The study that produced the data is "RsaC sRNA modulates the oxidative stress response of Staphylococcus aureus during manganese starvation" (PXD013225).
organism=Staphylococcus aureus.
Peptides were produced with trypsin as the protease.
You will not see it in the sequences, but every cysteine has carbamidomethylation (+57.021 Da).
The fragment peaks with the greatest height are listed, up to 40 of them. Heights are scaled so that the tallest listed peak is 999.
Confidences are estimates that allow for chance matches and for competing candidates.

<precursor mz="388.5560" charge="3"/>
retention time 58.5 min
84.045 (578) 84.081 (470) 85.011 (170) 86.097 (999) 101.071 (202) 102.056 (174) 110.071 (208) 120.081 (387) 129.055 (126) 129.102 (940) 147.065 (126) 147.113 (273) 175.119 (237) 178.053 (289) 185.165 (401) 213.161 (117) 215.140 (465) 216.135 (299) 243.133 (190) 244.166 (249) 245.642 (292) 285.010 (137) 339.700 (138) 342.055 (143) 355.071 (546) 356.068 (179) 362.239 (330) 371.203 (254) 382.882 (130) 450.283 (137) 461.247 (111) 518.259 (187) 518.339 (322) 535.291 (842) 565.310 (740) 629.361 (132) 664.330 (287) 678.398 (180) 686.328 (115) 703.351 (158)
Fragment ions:
147.11	y1 +K
362.24	y3 +SK
371.20	b3 +VRD
703.35	b6 +FQG
129.10	y1-18
629.36	y6-17
686.33	b6-17
382.88	precursor-17^3
84.05	immonium Q-17
84.08	immonium K-17
101.07	immonium Q
120.08	immonium F
Best match: VRDFQGVSKK
P(correct): 99%
Other possibilities: none
Mods: none | Molecular formula: C51H86N16O15 | Precursor error: +0.3 ppm | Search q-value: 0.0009 | Observed mass: 1162.646 Da